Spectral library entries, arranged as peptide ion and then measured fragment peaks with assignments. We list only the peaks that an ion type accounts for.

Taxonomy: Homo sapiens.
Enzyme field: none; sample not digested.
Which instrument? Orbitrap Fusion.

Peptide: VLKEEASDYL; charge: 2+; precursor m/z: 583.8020
BEGIN PEAKS
	84.08 (2) imm. K-NH3
	86.10 (6) imm. L/I
	132.10 (4) y1
	136.08 (16) imm. Y
	185.17 (4) a2
	213.16 (2) b2
	295.17 (4) y2
	470.30 (1) b4
	574.80 (2) precursor-H2O^2+
	599.34 (2) b5
	670.38 (3) b6
	757.41 (1) b7
	854.43 (2) b8-H2O
	872.44 (21) b8
	936.44 (1) y8-H2O
	954.44 (9) y8
	1007.50 (5) a9
	1035.50 (18) b9
	1067.52 (2) y9
	1166.60 (100) precursor
END PEAKS
ID confidence: confident, 99%